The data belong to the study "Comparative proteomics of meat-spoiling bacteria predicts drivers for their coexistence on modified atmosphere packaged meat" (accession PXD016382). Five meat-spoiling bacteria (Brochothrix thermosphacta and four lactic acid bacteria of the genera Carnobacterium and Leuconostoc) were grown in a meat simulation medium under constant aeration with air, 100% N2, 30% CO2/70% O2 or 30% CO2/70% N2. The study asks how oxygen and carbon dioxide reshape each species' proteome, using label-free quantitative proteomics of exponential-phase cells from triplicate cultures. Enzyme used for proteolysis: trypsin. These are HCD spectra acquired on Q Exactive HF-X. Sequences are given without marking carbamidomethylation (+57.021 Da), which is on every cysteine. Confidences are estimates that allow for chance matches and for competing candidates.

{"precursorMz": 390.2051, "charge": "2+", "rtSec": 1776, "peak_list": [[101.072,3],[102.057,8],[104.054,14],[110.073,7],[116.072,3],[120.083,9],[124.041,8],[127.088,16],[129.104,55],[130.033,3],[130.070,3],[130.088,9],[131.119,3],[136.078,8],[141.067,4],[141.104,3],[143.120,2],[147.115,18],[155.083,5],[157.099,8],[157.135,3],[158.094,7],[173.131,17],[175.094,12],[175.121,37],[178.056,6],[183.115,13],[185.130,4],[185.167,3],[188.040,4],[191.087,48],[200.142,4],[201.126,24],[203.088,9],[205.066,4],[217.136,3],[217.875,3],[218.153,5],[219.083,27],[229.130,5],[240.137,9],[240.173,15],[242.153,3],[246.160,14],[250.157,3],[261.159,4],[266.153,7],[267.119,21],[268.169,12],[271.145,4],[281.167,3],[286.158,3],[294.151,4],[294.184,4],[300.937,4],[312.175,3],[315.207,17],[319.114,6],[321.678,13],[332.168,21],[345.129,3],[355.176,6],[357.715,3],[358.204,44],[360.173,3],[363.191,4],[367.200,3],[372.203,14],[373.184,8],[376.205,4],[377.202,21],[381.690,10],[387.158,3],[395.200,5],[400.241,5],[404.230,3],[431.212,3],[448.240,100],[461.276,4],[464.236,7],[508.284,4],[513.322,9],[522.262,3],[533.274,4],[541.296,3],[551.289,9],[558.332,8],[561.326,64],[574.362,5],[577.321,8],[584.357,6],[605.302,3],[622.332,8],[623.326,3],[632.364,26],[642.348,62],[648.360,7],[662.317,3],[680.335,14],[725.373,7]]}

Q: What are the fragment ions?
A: immonium M (104.054), b2-CH4SO (155.083), y1-NH3 (158.094), y1 (175.121), a2 (191.087), b2 (219.083), y2-NH3 (229.130), y2 (246.160), b3-CH4SO (268.169), y5^2+ (281.167), b3 (332.168), prec-CH4SO^2+ (358.204), y3-NH3 (360.173), y3 (377.202), prec-NH3^2+ (381.690), y4-NH3 (431.212), y4 (448.240), y5 (561.326), y6 (632.364)

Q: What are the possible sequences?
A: M[Oxidation]AIAMAR
Est. probability: 0.99